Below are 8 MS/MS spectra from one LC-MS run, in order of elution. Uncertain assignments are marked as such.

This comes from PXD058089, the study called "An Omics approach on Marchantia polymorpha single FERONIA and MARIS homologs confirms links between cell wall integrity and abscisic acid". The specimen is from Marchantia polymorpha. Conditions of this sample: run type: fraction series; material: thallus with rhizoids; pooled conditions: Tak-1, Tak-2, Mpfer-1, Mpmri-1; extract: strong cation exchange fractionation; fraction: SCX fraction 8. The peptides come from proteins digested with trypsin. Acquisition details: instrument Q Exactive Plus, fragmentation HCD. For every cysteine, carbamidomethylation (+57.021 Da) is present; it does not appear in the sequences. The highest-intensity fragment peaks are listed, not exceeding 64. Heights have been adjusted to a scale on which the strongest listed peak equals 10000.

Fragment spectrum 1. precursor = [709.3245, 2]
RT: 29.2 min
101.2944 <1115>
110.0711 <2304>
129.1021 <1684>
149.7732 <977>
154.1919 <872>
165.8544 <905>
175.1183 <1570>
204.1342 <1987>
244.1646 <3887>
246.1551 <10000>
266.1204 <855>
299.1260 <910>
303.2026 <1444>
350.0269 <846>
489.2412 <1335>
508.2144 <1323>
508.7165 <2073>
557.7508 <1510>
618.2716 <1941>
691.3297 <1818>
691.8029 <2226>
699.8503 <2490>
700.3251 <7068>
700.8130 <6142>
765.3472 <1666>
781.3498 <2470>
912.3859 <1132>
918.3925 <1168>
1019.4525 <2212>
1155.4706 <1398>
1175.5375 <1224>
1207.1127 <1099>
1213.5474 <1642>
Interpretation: QNGVTH[Oxidation]FEAGDAR (prob. 75%); or other (prob. 25%)
Neutral mass: 1416.634 Da
Peaks accounted for:
175.1183 → y1
246.1551 → y2
489.2412 → y5
765.3472 → y7
918.3925 → y8
1019.4525 → y9
1175.5375 → y11
912.3859 → b8-17
1155.4706 → b11-17
700.3251 → p-18^2
700.8130 → p-17^2
110.0711 → imm. H

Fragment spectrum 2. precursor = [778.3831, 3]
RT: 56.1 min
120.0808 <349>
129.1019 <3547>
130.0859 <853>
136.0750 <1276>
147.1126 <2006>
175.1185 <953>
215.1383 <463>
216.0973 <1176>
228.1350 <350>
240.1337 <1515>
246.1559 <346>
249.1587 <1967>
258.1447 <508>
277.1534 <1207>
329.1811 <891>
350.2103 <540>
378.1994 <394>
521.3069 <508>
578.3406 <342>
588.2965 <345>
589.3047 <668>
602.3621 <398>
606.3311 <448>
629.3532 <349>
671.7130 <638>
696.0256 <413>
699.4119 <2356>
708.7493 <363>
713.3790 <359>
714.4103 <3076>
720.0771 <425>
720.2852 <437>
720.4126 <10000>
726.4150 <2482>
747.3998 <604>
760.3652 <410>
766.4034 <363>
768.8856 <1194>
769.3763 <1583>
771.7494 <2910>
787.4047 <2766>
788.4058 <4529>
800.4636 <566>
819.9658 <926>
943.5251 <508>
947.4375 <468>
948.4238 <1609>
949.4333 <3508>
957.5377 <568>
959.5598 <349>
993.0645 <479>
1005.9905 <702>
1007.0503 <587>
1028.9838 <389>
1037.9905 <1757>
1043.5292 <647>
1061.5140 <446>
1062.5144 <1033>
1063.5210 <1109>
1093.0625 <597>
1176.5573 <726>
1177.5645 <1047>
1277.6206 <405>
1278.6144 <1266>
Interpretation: KEPYTHIM[Oxidation]EEEETPSGVLAR via the M+1 peak (prob. 70%); or other (prob. 30%)
Neutral mass: 2332.127 Da (M+1 peak)
Peaks accounted for:
175.1185 → y1
246.1559 → y2
602.3621 → y6
699.4119 → y7
350.2103 → y7^2
800.4636 → y8
1037.9905 → y18^2
258.1447 → b2
1005.9905 → y18-64^2
1028.9838 → y18-18^2
240.1337 → b2-18
136.0750 → imm. Y

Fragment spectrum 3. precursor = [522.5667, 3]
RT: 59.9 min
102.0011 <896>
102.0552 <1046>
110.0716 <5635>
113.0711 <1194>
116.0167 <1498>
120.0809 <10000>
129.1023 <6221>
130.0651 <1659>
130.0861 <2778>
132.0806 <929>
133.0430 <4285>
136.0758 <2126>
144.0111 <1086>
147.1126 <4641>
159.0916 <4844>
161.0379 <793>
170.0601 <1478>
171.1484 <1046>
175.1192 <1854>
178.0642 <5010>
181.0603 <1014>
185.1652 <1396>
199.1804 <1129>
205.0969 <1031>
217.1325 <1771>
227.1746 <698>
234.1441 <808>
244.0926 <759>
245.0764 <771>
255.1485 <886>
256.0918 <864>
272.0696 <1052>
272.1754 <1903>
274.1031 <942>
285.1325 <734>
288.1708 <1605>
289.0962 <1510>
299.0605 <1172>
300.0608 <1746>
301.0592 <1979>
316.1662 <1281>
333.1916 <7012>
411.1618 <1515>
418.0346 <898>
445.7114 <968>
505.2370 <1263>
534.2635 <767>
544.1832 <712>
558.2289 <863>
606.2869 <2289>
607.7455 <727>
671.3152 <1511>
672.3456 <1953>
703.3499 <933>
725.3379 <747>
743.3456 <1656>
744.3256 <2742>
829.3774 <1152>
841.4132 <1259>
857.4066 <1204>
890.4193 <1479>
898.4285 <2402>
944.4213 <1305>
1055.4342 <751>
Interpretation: CQDGTIFHTGDWK via the M+1 peak (prob. 99%)
Formula: C68H97N19O22S; Matched intensity: 53%; Bonds covered: 7 of 12; Neutral mass: 1564.678 Da (M+1 peak)
Peaks accounted for:
147.1126 → y1
333.1916 → y2
505.2370 → y4
606.2869 → y5
743.3456 → y6
890.4193 → y7
445.7114 → y7^2
289.0962 → b2
129.1023 → y1-18
130.0861 → y1-17
316.1662 → y2-17
725.3379 → y6-18
272.0696 → b2-17
544.1832 → b5-18
607.7455 → b11-18^2
133.0430 → a1
244.0926 → int QD
256.0918 → int DGT-18
274.1031 → int DGT
285.1325 → int FH
411.1618 → int HTGD
110.0716 → imm. H
120.0809 → imm. F
159.0916 → imm. W

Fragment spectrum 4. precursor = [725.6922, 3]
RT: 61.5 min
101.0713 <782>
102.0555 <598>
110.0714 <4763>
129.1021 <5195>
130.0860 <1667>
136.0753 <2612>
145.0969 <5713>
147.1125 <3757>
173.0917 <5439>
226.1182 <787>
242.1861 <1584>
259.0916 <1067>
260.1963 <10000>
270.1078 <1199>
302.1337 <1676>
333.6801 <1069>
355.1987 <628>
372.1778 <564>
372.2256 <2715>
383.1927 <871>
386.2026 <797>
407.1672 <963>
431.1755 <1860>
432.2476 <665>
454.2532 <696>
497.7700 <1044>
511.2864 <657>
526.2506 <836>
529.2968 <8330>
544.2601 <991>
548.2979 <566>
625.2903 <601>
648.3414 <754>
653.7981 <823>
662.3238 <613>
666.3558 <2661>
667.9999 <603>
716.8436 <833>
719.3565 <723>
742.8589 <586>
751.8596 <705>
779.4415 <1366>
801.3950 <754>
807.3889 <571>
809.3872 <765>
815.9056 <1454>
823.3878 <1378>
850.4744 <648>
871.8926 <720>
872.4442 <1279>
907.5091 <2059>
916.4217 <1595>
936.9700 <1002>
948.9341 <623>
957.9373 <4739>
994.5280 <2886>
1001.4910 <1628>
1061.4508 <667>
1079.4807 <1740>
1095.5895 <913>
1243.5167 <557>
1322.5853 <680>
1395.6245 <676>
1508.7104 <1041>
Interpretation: TAEELKEDYTSGALHPGDLK via the M+1 peak (prob. 99%)
Formula: C94H148N24O35; Matched intensity: 87%; Bonds covered: 17 of 19; Protein: tyrosine--tRNA ligase (AXG93_146s1450, A0A176W7M9); Neutral mass: 2174.055 Da (M+1 peak)
Peaks accounted for:
147.1125 → y1
260.1963 → y2
432.2476 → y4
529.2968 → y5
666.3558 → y6
333.6801 → y6^2
779.4415 → y7
850.4744 → y8
454.2532 → y9^2
994.5280 → y10
497.7700 → y10^2
548.2979 → y11^2
751.8596 → y14^2
815.9056 → y15^2
872.4442 → y16^2
936.9700 → y17^2
1001.4910 → y18^2
667.9999 → y18^3
173.0917 → b2
302.1337 → b3
431.1755 → b4
544.2601 → b5
801.3950 → b7
916.4217 → b8
1079.4807 → b9
1395.6245 → b13
1508.7104 → b14
823.3878 → b15^2
957.9373 → b18^2
129.1021 → y1-18
130.0860 → y1-17
242.1861 → y2-18
511.2864 → y5-18
648.3414 → y6-18
742.8589 → y14-18^2
807.3889 → y15-17^2
526.2506 → b5-18
653.7981 → b12-18^2
948.9341 → b18-18^2
145.0969 → a2
719.3565 → p-18^3
259.0916 → int EE
270.1078 → int PGD
372.1778 → int EEL
383.1927 → int PGDL
407.1672 → int HPGD
102.0555 → imm. E
110.0714 → imm. H
136.0753 → imm. Y

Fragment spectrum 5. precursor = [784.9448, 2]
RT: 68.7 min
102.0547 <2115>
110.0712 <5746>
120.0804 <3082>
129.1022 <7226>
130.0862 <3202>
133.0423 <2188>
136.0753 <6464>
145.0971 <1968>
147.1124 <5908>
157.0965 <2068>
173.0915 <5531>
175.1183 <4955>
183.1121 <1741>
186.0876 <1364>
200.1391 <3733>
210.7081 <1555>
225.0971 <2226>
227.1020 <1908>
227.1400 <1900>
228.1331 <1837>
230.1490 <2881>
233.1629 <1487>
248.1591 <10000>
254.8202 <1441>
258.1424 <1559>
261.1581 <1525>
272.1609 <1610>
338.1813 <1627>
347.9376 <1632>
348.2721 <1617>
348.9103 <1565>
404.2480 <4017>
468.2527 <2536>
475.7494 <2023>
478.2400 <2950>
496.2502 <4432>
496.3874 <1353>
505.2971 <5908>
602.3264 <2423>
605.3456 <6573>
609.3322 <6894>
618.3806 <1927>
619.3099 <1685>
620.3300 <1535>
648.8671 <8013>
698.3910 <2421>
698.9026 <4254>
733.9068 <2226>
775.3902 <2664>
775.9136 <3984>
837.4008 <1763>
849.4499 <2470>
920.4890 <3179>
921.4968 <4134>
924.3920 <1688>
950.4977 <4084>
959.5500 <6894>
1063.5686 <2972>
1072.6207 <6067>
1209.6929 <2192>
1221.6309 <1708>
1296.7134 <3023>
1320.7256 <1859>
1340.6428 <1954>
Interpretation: TAVSHINNLITGVTK via the M+1 peak (prob. 99%)
Formula: C68H118N20O22; Matched intensity: 70%; Bonds covered: 13 of 14; Protein: Large ribosomal subunit protein uL6 alpha-beta domain-containing protein (AXG93_1913s1940, A0A176WLA8); Neutral mass: 1567.875 Da (M+1 peak)
Peaks accounted for:
147.1124 → y1
248.1591 → y2
404.2480 → y4
505.2971 → y5
618.3806 → y6
959.5500 → y9
1072.6207 → y10
1209.6929 → y11
605.3456 → y11^2
1296.7134 → y12
648.8671 → y12^2
698.3910 → y13^2
733.9068 → y14^2
173.0915 → b2
272.1609 → b3
496.2502 → b5
609.3322 → b6
837.4008 → b8
950.4977 → b9
475.7494 → b9^2
1063.5686 → b10
1221.6309 → b12
1320.7256 → b13
129.1022 → y1-18
130.0862 → y1-17
230.1490 → y2-18
478.2400 → b5-18
602.3264 → b12-18^2
145.0971 → a2
468.2527 → a5
775.9136 → p-17^2
157.0965 → int GV
200.1391 → int IN-28
225.0971 → int SH
228.1331 → int IN
258.1424 → int AVS
338.1813 → int SHI
110.0712 → imm. H

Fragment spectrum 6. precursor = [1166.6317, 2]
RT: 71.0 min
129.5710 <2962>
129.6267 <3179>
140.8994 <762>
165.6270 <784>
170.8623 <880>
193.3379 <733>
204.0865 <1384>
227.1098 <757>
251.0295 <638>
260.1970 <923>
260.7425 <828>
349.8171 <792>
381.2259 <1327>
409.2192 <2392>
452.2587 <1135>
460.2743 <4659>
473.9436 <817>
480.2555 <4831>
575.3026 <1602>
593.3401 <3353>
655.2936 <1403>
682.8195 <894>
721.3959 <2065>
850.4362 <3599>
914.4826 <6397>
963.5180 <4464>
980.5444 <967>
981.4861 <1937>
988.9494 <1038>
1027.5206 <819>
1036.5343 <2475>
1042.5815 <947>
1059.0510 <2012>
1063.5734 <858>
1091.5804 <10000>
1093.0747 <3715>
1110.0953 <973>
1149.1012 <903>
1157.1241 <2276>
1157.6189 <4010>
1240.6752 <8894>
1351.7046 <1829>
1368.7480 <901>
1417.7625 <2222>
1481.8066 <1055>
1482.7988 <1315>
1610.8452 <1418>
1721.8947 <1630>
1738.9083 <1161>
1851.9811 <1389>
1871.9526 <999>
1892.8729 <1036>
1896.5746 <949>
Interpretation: ITGHALQELQPTKPLEDAEIK via the M+1 peak (prob. 99%)
Formula: C103H171N27O34; Matched intensity: 78%; Bonds covered: 14 of 20; Protein: ERBB-3 BINDING PROTEIN 1 (AXG93_1774s1310, A0A176W361); Neutral mass: 2331.249 Da (M+1 peak)
Peaks accounted for:
260.1970 → y2
460.2743 → y4
575.3026 → y5
914.4826 → y8
1042.5815 → y9
1240.6752 → y11
1368.7480 → y12
1481.8066 → y13
1610.8452 → y14
1738.9083 → y15
1851.9811 → y16
1059.0510 → y19^2
409.2192 → b4
480.2555 → b5
593.3401 → b6
721.3959 → b7
850.4362 → b8
963.5180 → b9
1091.5804 → b10
1417.7625 → b13
1871.9526 → b17
1036.5343 → b19^2
1093.0747 → b20^2
1351.7046 → y12-17
1721.8947 → y15-17
1027.5206 → b19-18^2
381.2259 → a4
452.2587 → a5
1157.1241 → p-18^2
1157.6189 → p-17^2
655.2936 → int PLEDAE
1482.7988 → y13 isotope

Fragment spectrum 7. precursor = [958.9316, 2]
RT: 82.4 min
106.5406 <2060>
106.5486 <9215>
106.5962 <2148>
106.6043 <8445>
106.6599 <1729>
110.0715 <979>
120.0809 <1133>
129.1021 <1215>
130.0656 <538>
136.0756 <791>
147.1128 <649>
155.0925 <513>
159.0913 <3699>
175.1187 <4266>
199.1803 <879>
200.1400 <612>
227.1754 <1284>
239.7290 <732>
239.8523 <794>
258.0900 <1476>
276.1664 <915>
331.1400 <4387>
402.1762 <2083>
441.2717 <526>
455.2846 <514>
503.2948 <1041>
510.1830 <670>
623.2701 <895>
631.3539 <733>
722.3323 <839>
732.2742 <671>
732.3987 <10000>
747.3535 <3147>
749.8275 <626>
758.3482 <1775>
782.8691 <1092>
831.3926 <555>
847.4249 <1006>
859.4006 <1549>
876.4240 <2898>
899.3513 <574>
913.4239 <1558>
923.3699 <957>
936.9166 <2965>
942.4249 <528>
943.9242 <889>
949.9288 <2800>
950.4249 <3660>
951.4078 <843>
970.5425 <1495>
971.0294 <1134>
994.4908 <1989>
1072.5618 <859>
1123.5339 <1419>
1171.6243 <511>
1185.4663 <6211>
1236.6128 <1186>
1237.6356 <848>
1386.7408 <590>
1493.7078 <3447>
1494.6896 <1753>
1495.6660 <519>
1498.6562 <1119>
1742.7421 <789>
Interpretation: none found
Neutral mass: 1915.849 Da

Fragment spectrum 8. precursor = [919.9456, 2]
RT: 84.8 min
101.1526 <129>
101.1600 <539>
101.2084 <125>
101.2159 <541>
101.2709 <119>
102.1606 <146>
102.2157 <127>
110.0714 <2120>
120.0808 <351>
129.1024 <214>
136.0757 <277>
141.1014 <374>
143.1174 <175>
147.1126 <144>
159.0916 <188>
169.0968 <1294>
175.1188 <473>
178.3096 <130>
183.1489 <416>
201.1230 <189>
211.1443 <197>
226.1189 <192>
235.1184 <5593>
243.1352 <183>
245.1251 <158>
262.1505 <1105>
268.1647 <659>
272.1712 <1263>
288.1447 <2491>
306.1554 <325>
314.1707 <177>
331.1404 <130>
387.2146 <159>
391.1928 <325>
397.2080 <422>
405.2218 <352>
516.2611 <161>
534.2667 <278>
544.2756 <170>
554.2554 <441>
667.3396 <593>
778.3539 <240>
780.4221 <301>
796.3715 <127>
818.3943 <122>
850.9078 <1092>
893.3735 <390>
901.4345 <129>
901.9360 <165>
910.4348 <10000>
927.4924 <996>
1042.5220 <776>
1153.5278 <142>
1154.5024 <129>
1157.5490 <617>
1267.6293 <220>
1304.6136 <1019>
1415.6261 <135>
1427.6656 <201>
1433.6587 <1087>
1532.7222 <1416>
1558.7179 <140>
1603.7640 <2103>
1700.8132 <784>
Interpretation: HPAVEFDDFILYESR via the M+1 peak (prob. 99%)
Formula: C85H120N20O26; Matched intensity: 86%; Bonds covered: 14 of 14; Neutral mass: 1837.877 Da (M+1 peak)
Peaks accounted for:
175.1188 → y1
262.1505 → y2
391.1928 → y3
554.2554 → y4
667.3396 → y5
780.4221 → y6
927.4924 → y7
1042.5220 → y8
1157.5490 → y9
1304.6136 → y10
1433.6587 → y11
1532.7222 → y12
1603.7640 → y13
1700.8132 → y14
850.9078 → y14^2
235.1184 → b2
306.1554 → b3
405.2218 → b4
534.2667 → b5
245.1251 → y2-17
288.1447 → b3-18
387.2146 → b4-18
516.2611 → b5-18
778.3539 → b7-18
893.3735 → b8-18
1153.5278 → b10-18
1558.7179 → b13-18
910.4348 → p-18^2
141.1014 → int PA-28
169.0968 → int PA
268.1647 → int PAV
397.2080 → int PAVE
544.2756 → int PAVEF
110.0714 → imm. H
120.0808 → imm. F
136.0757 → imm. Y